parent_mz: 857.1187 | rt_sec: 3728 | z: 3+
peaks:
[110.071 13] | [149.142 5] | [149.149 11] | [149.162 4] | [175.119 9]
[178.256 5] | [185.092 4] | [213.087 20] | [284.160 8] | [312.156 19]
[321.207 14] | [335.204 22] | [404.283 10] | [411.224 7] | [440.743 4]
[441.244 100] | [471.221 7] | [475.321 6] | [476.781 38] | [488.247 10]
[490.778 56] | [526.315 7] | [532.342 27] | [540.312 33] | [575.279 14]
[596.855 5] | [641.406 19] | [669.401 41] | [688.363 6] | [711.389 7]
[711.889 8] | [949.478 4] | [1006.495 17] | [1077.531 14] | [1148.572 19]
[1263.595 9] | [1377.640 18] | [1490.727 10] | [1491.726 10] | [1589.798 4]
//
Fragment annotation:
mz,ion
175.119,y1+ +R
488.247,y4+ +PSE
575.279,y5+ +S
688.363,y6+ +I
949.478,y8+ +NF
1006.495,y9+ +G
1077.531,y10+ +A
1148.572,y11+ +A
1263.595,y12+ +N(+0.98)
1377.640,y13+ +N
1490.727,y14+ +I
1589.798,y15+ +V
404.283,b1+ +(+304.21)-V
475.321,b2+ +A
532.342,b3+ +G
669.401,b4+ +H
335.204,b4++
441.244,b6++ +PD
490.778,b7++ +V
540.312,b8++ +V
596.855,b9++ +I
711.389,b11++ +NN(+0.98)
471.221,y4-NH3+
641.406,a4+
185.092,int SP
213.087,int PD
312.156,int PDV
411.224,int PDVV
110.071,immonium H
711.889,b11++ iso1
1491.726,y14+ iso1
Best hit: (+304.21)-VAGHPDVVINN(+0.98)AAGNFISPSER
ID confidence: probable, 95%
Modified residues: a TMTpro tag on the N-terminus and deamidation on N11; Calculated monoisotopic mass: 2568.3257 Da; Precursor mass error: +3.3 ppm; Intensity explained: 85%; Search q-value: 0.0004; Order not fixed by the main ion series: P5-D6, N15-F16, P19-E21

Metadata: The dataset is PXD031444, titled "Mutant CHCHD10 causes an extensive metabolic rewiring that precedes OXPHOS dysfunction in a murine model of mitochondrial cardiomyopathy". Sample from Mus musculus. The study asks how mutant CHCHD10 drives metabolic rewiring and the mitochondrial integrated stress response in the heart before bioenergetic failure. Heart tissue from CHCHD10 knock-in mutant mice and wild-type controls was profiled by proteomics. Sample conditions: material: heart. The protease used was trypsin. Measured on Orbitrap Fusion Lumos (HCD).